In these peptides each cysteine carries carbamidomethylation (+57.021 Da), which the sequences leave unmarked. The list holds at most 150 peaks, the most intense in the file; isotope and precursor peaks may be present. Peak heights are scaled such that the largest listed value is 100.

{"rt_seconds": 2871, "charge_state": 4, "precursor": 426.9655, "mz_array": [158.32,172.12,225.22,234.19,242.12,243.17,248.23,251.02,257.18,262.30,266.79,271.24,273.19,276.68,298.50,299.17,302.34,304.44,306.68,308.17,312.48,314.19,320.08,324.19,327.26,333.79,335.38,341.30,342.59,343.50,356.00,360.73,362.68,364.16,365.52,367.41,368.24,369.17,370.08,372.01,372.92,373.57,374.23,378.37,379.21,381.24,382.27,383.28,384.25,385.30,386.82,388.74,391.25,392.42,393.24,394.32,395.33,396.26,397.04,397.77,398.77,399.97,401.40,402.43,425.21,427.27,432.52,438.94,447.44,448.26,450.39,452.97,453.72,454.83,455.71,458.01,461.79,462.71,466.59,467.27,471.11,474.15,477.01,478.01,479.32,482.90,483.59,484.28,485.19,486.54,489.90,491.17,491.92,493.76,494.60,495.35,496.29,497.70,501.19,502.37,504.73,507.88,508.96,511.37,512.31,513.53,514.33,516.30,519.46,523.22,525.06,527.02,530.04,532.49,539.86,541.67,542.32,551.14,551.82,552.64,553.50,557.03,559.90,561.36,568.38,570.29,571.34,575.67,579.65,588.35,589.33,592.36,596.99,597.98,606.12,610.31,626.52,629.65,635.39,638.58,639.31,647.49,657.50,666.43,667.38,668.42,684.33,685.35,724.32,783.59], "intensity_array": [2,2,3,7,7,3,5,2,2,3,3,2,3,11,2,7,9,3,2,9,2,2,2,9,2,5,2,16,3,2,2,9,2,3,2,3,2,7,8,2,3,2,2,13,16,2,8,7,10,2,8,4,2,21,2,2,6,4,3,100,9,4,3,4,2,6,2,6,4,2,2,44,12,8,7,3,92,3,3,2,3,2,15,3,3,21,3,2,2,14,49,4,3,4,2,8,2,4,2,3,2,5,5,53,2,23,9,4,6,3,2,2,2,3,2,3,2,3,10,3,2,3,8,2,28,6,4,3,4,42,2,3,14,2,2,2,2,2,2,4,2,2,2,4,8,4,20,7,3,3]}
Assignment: IQGLTGNVQFDHYGR (98%)
Modifications: none
Elemental formula: C75H113N23O23
Mass error: -3.0 ppm
Share of listed intensity explained: 35%
Cleavages seen: 8 of 14
Observed mass: 1703.833 Da
Explained peaks: 242.12 [b2], 299.17 [b3], 324.19 [y5++], 341.30 [y8+++], 392.42 [b8++], 397.77 [y6++], 461.79 [y7++], 511.37 [y8++], 568.38 [y9++], 570.29 [b6], 596.99 [y10++], 684.33 [b7], 685.35 [b7 iso1]

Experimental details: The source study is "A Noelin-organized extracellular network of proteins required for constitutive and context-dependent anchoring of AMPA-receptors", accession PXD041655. The study covers Mus musculus and Rattus norvegicus. Conditions of this sample: method: Orbitrap Elite, nanoLC-MS/MS, CID top-10, positive; genotype: Noelin-1/2/3 triple knockout; treatment: affinity purification with anti-GluA1-4 antibody mix. The proteins underwent trypsin digestion. Peptides were fragmented with CID. Fragment tolerance: 0.5 m/z.